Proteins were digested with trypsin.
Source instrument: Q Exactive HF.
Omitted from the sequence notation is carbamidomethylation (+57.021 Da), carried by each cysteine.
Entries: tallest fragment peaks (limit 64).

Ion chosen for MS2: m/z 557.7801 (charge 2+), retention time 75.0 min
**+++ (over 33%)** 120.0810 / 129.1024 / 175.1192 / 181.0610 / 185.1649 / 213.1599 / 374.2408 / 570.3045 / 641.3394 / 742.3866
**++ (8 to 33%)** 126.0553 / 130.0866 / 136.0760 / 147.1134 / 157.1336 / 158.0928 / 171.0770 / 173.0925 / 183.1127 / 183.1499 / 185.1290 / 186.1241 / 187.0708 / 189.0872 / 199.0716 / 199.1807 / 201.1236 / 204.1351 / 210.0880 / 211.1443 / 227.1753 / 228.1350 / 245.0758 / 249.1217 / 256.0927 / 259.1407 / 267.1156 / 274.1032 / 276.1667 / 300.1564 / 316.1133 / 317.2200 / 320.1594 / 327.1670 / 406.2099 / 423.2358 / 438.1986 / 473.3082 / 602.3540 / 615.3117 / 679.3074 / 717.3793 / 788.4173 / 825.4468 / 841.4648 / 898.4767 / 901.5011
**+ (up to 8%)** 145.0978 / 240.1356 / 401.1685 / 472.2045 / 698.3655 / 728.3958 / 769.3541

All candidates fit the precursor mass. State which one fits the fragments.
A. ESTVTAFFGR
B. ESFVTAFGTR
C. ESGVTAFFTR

Final answer: C, ESGVTAFFTR. Per candidate, the matched b and y ions number 3 for A, 3 for B and 9 for C.

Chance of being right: 0.99
What each peak is:
imm(F)	120.08
y(1)-NH3	158.09
y(1)	175.12
a(2)	189.09
b(2)-H2O	199.07
b(3)-H2O	256.09
y(2)-NH3	259.14
b(3)	274.10
y(2)	276.17
internal TAF	320.16
y(3)-NH3	406.21
y(3)	423.24
y(4)	570.30
y(5)	641.34
y(6)	742.39
y(7)	841.46
y(8)	898.48
Probable second peptide in the scan: VLLADEVGLGK, charge 2, m/z 557.33; its peaks: y(1) 147.11, y(2) 204.14, b(2) 213.16, y(3) 317.22, y(4) 374.24, y(5) 473.31, y(6) 602.35, y(7) 717.38, y(8) 788.42, y(9) 901.50